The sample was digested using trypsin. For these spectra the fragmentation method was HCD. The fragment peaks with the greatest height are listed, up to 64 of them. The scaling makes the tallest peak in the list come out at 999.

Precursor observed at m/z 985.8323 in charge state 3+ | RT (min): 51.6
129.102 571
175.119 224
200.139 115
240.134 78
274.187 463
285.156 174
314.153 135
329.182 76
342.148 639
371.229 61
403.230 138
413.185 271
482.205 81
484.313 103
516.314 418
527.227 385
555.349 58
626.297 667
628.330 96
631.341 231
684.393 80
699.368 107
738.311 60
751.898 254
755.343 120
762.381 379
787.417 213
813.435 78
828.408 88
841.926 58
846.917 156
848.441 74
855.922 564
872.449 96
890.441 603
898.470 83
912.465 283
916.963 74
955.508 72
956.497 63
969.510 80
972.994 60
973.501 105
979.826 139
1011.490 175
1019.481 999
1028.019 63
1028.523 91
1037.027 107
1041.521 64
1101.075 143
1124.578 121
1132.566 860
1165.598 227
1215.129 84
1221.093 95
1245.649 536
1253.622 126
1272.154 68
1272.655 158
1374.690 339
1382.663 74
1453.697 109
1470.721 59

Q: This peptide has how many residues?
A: 25 residues in total.

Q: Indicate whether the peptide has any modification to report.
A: Yes, the peptide bears cyclisation to pyroglutamate on the N-terminus.

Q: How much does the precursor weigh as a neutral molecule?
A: It comes to 2954.475 Da, via (m/z − 1.00728) × 3.

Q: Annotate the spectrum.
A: 175.119 (y1 +R) | 274.187 (y2 +V) | 403.230 (y3 +E) | 516.314 (y4 +L) | 631.341 (y5 +D) | 762.381 (y6 +M) | 890.441 (y7 +Q) | 1019.481 (y8 +E) | 1132.566 (y9 +L) | 1245.649 (y10 +L) | 1374.690 (y11 +E) | 751.898 (y12(2+) +K) | 787.417 (y13(2+) +A) | 972.994 (y16(2+) +LEE) | 1037.027 (y17(2+) +Q) | 1101.075 (y18(2+) +K) | 1165.598 (y19(2+) +E) | 1215.129 (y20(2+) +V) | 1272.154 (y21(2+) +N) | 342.148 (b3 +[-17.0265]-QMV) | 413.185 (b4 +A) | 527.227 (b5 +N) | 626.297 (b6 +V) | 755.343 (b7 +E) | 1011.490 (b9 +KQ) | 1124.578 (b10 +L) | 1253.622 (b11 +E) | 1382.663 (b12 +E) | 1453.697 (b13 +A) | 855.922 (b15(2+) +KE) | 912.465 (b16(2+) +L) | 1028.019 (y17-18(2+)) | 1028.523 (y17-17(2+)) | 738.311 (b7-17) | 846.917 (b15-18(2+)) | 314.153 (a3) | 979.826 (parent-18(3+)) | 200.139 (AK internal) | 285.156 (VAN internal) | 329.182 (EAK internal) | 371.229 (KEL internal) | 484.313 (KELL internal) | 973.501 (y16(2+) M+1) | 1272.655 (y21(2+) M+1)

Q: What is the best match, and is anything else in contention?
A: [-17.0265]-QMVANVEKQLEEAKELLEQMDLEVR
Estimated probability: 99%